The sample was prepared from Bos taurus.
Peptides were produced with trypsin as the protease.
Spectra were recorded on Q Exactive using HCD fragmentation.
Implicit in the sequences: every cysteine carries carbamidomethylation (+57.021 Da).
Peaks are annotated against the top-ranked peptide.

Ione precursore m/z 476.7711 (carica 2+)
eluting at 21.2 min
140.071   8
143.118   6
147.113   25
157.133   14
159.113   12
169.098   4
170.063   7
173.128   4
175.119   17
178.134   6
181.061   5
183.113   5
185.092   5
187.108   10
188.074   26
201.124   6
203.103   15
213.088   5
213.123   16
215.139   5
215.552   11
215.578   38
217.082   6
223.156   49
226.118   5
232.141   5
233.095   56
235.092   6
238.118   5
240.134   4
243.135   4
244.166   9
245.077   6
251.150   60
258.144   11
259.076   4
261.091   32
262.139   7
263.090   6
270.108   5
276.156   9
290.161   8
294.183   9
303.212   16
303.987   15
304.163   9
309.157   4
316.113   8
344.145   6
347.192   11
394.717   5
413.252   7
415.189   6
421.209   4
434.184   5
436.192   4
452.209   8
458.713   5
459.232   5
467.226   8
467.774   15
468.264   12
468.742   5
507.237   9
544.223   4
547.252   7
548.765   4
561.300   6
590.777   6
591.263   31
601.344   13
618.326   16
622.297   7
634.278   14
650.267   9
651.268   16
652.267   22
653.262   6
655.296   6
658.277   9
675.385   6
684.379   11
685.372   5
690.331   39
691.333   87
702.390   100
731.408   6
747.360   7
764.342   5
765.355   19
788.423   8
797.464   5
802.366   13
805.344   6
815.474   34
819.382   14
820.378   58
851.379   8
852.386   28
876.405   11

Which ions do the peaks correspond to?
175.119: y1 +R, 232.141: y2 +G, 601.344: y6, 702.390: y7 +T, 815.474: y8 +L, 251.150: b2 +HL, 684.379: y7-H2O, 797.464: y8-H2O, 223.156: a2

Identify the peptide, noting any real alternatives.
HLTGQALGR
Probability correct: 98%
Competing matches: none

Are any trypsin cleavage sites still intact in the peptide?
No site was missed.

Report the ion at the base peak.
At m/z 702.390 the ion is y7, which denotes the last 7 residues (TGQALGR), charge 1+.

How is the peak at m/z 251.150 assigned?
The annotation at m/z 251.150 is b2, which stands for the first 2 residues (HL), charge 1+.

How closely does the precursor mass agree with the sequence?
m/z (calc) = 476.7698; error = +2.8 ppm.